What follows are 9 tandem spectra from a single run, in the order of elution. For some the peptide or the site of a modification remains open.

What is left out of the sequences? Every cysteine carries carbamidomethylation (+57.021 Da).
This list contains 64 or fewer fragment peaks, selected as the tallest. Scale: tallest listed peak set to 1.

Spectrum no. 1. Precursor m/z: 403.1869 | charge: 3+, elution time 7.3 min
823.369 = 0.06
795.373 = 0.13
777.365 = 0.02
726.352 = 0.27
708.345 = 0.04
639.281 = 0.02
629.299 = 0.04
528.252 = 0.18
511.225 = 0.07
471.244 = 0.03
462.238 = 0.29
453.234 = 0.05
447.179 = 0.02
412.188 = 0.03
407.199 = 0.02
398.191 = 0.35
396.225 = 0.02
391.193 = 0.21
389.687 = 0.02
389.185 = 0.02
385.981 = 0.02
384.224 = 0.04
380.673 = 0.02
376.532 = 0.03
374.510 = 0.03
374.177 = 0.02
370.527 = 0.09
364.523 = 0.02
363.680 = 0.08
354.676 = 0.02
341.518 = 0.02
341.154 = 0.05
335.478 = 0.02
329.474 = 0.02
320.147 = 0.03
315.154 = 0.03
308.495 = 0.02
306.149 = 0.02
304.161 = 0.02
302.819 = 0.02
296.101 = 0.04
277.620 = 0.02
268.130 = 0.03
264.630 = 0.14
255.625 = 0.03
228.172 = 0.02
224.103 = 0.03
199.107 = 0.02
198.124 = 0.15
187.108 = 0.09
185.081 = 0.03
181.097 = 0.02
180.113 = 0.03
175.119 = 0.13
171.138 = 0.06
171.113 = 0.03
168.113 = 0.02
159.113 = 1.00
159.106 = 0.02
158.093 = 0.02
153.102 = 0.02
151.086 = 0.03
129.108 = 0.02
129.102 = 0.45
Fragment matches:
- y1-NH3, 158.093
- a2, 159.113
- PT-CO internal, 171.113
- y1, 175.119
- PT-H2O internal, 181.097
- b2, 187.108
- PT internal, 199.107
- VK internal, 228.172
- y4-H2O²⁺, 255.625
- y4²⁺, 264.630
- KS[Phospho] internal, 296.101
- y2, 304.161
- y5-H2O²⁺, 306.149
- y5²⁺, 315.154
- y8³⁺, 341.154
- y6-H2O²⁺, 354.676
- y6²⁺, 363.680
- parent-H3PO4³⁺, 370.527
- y9³⁺, 374.177
- y9³⁺ 13C, 374.510
- b4-H3PO4, 384.224
- y3, 391.193
- y7-H3PO4²⁺, 398.191
- y7²⁺, 447.179
- y8-H3PO4²⁺, 462.238
- y8²⁺, 511.225
- y4, 528.252
- y5, 629.299
- y6-H2O, 708.345
- y6, 726.352
- y7-H3PO4, 795.373
Top candidate: SVKS[Phospho]PTHSER [0.99]

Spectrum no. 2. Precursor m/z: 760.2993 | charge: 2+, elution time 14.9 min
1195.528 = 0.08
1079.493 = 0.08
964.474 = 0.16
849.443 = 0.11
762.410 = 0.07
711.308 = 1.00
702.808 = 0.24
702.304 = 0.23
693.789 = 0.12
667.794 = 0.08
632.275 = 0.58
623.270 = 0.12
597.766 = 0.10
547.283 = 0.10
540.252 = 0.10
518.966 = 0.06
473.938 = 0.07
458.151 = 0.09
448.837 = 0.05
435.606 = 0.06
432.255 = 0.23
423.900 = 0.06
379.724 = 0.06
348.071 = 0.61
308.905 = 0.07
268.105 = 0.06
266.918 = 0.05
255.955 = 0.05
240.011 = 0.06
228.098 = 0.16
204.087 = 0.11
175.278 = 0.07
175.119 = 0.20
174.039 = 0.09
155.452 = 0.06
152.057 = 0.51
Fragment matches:
- y1, 175.119
- b3-H3PO4, 228.098
- y4, 432.255
- b5-H3PO4, 458.151
- y10²⁺, 540.252
- y5, 547.283
- y11²⁺, 597.766
- y12-H3PO4²⁺, 632.275
- y13-H3PO4²⁺, 667.794
- parent-H3PO4²⁺, 711.308
- y7, 762.410
- y8, 849.443
- y9, 964.474
- y10, 1079.493
Top candidate: SAS[Phospho]DDDSSKDGTVR [0.98]

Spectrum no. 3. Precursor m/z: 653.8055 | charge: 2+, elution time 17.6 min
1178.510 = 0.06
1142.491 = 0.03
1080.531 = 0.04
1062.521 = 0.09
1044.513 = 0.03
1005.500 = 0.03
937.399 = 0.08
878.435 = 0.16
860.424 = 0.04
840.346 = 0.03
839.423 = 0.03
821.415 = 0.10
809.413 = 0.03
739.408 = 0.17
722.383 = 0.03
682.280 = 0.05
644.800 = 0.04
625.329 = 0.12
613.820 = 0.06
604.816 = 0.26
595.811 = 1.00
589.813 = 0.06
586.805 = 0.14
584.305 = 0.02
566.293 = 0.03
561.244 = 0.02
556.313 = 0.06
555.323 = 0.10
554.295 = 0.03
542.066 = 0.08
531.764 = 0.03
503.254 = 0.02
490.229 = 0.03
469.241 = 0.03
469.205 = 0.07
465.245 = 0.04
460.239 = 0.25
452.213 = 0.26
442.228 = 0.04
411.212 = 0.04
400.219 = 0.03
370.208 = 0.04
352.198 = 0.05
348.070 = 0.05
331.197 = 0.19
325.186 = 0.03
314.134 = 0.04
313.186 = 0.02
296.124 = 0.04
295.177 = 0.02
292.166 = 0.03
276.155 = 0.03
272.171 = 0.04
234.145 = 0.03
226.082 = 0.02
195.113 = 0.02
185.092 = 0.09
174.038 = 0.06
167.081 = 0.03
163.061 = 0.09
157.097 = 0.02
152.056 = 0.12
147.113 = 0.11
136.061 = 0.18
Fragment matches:
- y1, 147.113
- y2, 234.145
- y3-H2O, 313.186
- y3, 331.197
- b4-H2O, 352.198
- b4, 370.208
- y4-H3PO4, 400.219
- y9²⁺, 469.205
- b12-H3PO4²⁺, 531.764
- b6, 554.295
- y11²⁺, 561.244
- y6-H3PO4, 584.305
- parent-H3PO4²⁺, 604.816
- b7, 625.329
- parent-H2O²⁺, 644.800
- y6, 682.280
- b8, 722.383
- b9, 809.413
- y9-H3PO4, 839.423
- y8, 840.346
- b10-H3PO4, 878.435
- y9, 937.399
- b12-H3PO4, 1062.521
- y12-H3PO4, 1080.531
- b12-H2O, 1142.491
- y12, 1178.510
Top candidate: KGPSPSAPSS[Phospho]PSK [0.99]

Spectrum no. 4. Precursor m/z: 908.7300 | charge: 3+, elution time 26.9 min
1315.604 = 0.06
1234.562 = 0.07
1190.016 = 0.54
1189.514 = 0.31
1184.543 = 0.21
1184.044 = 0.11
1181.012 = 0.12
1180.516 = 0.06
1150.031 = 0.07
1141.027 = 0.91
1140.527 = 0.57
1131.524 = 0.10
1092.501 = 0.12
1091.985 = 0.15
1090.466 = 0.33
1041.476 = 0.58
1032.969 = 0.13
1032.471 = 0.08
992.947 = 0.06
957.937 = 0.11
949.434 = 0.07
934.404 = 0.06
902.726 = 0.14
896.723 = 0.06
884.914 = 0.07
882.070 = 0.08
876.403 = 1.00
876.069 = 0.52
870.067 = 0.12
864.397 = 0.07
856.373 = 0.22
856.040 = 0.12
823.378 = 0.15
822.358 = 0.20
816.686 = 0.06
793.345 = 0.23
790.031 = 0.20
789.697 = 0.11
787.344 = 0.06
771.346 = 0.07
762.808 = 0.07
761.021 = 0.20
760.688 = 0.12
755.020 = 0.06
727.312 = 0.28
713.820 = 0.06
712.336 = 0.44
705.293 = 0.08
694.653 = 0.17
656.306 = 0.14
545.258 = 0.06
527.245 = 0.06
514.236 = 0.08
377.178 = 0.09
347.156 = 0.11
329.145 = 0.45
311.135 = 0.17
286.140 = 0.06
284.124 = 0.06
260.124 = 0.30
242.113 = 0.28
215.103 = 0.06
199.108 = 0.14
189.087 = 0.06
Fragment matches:
- TS internal, 189.087
- PT internal, 199.108
- VD internal, 215.103
- b3-H2O, 242.113
- b3, 260.124
- TSP internal, 286.140
- b4-H2O, 329.145
- b4, 347.156
- y3, 377.178
- y4, 514.236
- b6-H2O, 527.245
- b6, 545.258
- y12-H3PO4²⁺, 656.306
- y12²⁺, 705.293
- y6, 712.336
- b14-H2O²⁺, 713.820
- y13²⁺, 762.808
- y22³⁺, 822.358
- y23³⁺, 856.040
- y23³⁺ 13C, 856.373
- parent-H3PO4³⁺, 876.069
- parent-H3PO4³⁺ 13C, 876.403
- y16-H3PO4²⁺, 884.914
- parent-H2O³⁺, 902.726
- y17-H3PO4²⁺, 949.434
- b19-H3PO4²⁺, 957.937
- y18-H3PO4²⁺, 992.947
- y19-H3PO4²⁺, 1041.476
- y19²⁺, 1090.466
- y21-H3PO4²⁺, 1140.527
- y21-H3PO4²⁺ 13C, 1141.027
- y21-H2O²⁺, 1180.516
- y21-NH3²⁺, 1181.012
- y22-H3PO4²⁺, 1184.044
- y22-H3PO4²⁺ 13C, 1184.543
- y21²⁺, 1189.514
- y21²⁺ 13C, 1190.016
- y23-H3PO4²⁺, 1234.562
- b13, 1315.604
Top candidate: SATSPTPSEKVDDESSARS[Phospho]PTHSDR [0.90]

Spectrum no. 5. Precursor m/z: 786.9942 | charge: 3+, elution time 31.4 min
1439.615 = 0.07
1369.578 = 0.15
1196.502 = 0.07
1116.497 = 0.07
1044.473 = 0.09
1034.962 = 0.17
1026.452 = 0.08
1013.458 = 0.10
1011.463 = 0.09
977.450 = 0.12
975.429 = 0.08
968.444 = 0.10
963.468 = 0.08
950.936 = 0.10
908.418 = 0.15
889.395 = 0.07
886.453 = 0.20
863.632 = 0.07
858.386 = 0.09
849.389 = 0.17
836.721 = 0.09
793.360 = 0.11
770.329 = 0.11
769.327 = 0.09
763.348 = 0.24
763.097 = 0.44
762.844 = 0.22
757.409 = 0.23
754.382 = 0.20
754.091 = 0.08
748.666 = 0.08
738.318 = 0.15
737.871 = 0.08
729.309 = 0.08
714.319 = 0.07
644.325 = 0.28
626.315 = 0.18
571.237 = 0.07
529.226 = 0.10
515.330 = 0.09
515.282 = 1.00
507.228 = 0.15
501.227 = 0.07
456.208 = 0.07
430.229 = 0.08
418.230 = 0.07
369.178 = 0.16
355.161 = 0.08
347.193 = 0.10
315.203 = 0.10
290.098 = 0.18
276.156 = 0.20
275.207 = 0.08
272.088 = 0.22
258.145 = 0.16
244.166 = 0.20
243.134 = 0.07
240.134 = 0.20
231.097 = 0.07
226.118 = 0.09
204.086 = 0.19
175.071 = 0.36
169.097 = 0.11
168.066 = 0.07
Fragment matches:
- b2, 175.071
- PAA internal, 240.134
- y5²⁺, 258.145
- b3-H2O, 272.088
- y2, 276.156
- b3, 290.098
- y3, 347.193
- EPAA internal, 369.178
- y4, 418.230
- y5, 515.282
- b6-H2O, 529.226
- y6-H2O, 626.315
- y6, 644.325
- y7, 757.409
- y14-H3PO4²⁺, 793.360
- y8, 886.453
- y17-H3PO4²⁺, 950.936
Top candidate: SSDASVEKEES[Phospho]DEEIEPAAEK [0.95]; else SSDAS[Phospho]VEKEESDEEIEPAAEK [0.05]

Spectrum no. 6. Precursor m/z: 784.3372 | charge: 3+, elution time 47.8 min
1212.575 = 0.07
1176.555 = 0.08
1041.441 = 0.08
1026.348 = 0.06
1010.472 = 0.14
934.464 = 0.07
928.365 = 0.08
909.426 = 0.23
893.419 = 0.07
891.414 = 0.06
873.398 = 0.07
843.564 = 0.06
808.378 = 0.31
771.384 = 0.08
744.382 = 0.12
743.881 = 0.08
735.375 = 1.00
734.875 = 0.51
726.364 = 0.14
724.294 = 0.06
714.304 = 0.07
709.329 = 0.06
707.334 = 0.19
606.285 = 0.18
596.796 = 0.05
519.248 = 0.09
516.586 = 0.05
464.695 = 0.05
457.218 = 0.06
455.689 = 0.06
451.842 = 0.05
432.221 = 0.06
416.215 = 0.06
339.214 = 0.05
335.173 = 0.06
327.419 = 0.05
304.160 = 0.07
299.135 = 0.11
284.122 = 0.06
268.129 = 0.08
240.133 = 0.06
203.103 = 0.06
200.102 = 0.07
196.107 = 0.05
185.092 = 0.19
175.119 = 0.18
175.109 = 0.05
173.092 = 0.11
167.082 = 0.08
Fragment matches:
- b2, 173.092
- y1, 175.119
- b4-H3PO4, 299.135
- y2, 304.160
- y3, 432.221
- y4, 519.248
- y5, 606.285
- y6, 707.334
- y7, 808.378
- y8-H2O, 891.414
- y8, 909.426
- b11-H3PO4, 928.365
- y9, 1010.472
- b11, 1026.348
- b12-H3PO4, 1041.441
- y11, 1212.575
Top candidate: TAGS[Phospho]PGSSDEGITTTTTTSSQER [0.75]; else TAGSPGS[Phospho]SDEGITTTTTTSSQER [0.10]; else TAGSPGSS[Phospho]DEGITTTTTTSSQER [0.10]

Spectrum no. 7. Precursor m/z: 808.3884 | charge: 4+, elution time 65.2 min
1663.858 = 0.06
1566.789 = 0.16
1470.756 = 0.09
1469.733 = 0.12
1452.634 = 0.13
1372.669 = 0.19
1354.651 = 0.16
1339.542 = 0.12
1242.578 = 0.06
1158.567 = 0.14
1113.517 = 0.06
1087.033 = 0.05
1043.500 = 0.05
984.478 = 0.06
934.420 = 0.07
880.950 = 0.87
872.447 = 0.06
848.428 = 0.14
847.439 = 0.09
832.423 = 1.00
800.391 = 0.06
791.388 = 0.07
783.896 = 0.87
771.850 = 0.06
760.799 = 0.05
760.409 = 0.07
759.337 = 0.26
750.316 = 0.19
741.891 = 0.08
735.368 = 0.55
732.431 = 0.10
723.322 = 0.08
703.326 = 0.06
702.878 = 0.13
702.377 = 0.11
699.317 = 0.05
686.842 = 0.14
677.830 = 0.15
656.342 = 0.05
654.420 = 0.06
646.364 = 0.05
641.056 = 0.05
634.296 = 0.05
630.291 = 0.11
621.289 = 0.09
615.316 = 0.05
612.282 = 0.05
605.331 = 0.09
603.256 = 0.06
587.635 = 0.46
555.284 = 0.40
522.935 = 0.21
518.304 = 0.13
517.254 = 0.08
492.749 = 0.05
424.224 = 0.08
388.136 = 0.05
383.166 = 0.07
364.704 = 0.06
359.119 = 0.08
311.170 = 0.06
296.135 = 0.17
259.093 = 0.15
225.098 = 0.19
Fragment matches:
- EE internal, 259.093
- EEE internal, 388.136
- y8²⁺, 424.224
- y10²⁺, 517.254
- y5, 518.304
- y15³⁺, 522.935
- y16³⁺, 555.284
- y17³⁺, 587.635
- b5, 605.331
- PPPPPE internal, 615.316
- b11-H3PO4²⁺, 630.291
- y6, 646.364
- y13²⁺, 686.842
- PTEEEL internal, 699.317
- y14²⁺, 735.368
- y7, 760.409
- y15²⁺, 783.896
- y16²⁺, 832.423
- y8, 847.439
- b8-H3PO4, 872.447
- y17²⁺, 880.950
- b11-H2O, 1339.542
- y13, 1372.669
- b12-H2O, 1452.634
- y14, 1469.733
- y15, 1566.789
- y16, 1663.858
Top candidate: FDKTLS[Phospho]PTEEELPPPPPELADSNQGGTKR [0.85]

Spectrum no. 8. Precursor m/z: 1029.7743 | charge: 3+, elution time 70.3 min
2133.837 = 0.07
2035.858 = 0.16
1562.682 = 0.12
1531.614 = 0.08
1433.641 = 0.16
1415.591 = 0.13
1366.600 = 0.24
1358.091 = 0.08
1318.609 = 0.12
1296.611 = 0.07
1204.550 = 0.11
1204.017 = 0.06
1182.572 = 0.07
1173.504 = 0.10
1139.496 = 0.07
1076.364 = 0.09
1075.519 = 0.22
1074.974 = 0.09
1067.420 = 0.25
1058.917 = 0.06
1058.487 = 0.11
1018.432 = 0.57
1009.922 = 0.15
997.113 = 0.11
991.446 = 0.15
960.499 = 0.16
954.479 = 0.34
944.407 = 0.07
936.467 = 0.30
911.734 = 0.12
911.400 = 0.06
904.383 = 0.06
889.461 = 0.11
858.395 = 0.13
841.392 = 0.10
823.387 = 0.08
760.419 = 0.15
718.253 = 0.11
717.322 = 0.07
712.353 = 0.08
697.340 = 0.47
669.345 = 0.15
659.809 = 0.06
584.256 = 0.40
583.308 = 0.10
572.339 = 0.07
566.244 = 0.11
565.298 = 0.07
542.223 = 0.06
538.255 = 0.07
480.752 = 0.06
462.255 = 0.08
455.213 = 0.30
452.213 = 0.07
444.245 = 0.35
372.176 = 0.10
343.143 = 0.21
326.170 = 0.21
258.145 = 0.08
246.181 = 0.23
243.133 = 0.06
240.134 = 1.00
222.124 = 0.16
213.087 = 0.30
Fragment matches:
- PD internal, 213.087
- b2-H2O, 240.134
- LE internal, 243.133
- y2, 246.181
- b2, 258.145
- PDL internal, 326.170
- PMN internal, 343.143
- LEE internal, 372.176
- y4-H3PO4, 444.245
- b4-H2O, 452.213
- PDLE internal, 455.213
- y9-H3PO4²⁺, 480.752
- y4, 542.223
- b5-H2O, 565.298
- y5-H3PO4, 572.339
- b5, 583.308
- PDLEE internal, 584.256
- y12-H3PO4²⁺, 659.809
- PDLEEL internal, 697.340
- b6, 712.353
- y13-H3PO4²⁺, 717.322
- PMNMED internal, 718.253
- y7-H3PO4, 760.419
- b7-H2O, 823.387
- b7, 841.392
- y7, 858.395
- y8-H3PO4, 889.461
- y16-H3PO4²⁺, 904.383
- b8-H2O, 936.467
- b8, 954.479
- y9-H3PO4, 960.499
- parent-H3PO4³⁺, 997.113
- y18-H3PO4²⁺, 1018.432
- y18-NH3²⁺, 1058.917
- y18²⁺, 1067.420
- y19-H3PO4²⁺, 1074.974
- y10-H3PO4, 1075.519
- y20-H3PO4²⁺, 1139.496
- y10, 1173.504
- b10, 1182.572
- y21-H3PO4²⁺, 1204.017
- b11, 1296.611
- y12-H3PO4, 1318.609
- y24-H3PO4²⁺, 1366.600
- y24²⁺, 1415.591
- y13-H3PO4, 1433.641
- y13, 1531.614
- y14-H3PO4, 1562.682
- y18-H3PO4, 2035.858
- y18, 2133.837
Top candidate: EKPDLEELPMNMEDNEDAESTKS[Phospho]EVK [0.95]

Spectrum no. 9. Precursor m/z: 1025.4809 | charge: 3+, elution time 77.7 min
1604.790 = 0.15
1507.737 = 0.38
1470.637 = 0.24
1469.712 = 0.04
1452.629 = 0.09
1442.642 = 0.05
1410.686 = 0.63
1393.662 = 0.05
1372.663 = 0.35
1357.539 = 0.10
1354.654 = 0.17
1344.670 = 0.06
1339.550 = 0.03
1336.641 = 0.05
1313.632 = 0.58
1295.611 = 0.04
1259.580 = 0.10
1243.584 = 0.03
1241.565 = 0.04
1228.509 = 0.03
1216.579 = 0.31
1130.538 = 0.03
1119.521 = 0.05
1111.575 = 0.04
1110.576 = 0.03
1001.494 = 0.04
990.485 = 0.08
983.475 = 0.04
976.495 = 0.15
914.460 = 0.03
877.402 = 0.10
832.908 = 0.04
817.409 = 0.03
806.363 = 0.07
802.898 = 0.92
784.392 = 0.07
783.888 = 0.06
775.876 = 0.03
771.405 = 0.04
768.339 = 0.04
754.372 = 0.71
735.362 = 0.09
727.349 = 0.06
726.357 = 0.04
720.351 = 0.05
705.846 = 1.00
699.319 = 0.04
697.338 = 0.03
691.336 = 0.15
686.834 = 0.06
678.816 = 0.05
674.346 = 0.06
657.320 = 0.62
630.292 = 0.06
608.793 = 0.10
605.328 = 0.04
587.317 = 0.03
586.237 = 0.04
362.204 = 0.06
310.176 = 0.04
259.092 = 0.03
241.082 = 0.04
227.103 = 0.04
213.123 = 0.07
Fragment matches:
- PE internal, 227.103
- EE-H2O internal, 241.082
- EE internal, 259.092
- y4, 362.204
- PTEEE internal, 586.237
- b5-H2O, 587.317
- b5, 605.328
- y12²⁺, 608.793
- b11-H3PO4²⁺, 630.292
- y13²⁺, 657.320
- b6-H3PO4, 674.346
- b12-H3PO4²⁺, 686.834
- y7, 691.336
- y14-NH3²⁺, 697.338
- PTEEEL internal, 699.319
- y14²⁺, 705.846
- b13-H3PO4²⁺, 735.362
- y15²⁺, 754.372
- b7-H3PO4, 771.405
- b14-H3PO4²⁺, 783.888
- b14-H3PO4²⁺ 13C, 784.392
- y16²⁺, 802.898
- y8, 806.363
- y9, 877.402
- y10, 990.485
- b9-H3PO4, 1001.494
- y11, 1119.521
- b10-H3PO4, 1130.538
- y12, 1216.579
- b10, 1228.509
- b11-H3PO4, 1259.580
- y13-H2O, 1295.611
- y13, 1313.632
- b25-H3PO4²⁺, 1336.641
- b11-H2O, 1339.550
- b12-H3PO4, 1372.663
- y14-NH3, 1393.662
- y14, 1410.686
- a12, 1442.642
- b12-H2O, 1452.629
- b13-H3PO4, 1469.712
- b12, 1470.637
- y15, 1507.737
- y16, 1604.790
Top candidate: FDKTLS[Phospho]PTEEELPPPPPELADSNQGGTK [0.95]

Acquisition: Species in the dataset: Homo sapiens and Doryteuthis pealeii. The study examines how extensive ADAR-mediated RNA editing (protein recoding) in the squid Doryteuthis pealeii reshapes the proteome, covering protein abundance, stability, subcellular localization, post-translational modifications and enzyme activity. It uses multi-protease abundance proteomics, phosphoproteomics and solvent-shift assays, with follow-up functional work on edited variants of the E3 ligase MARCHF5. The protease used was trypsin. The measurements used Orbitrap Exploris 480 as the mass spectrometer and HCD for fragmentation.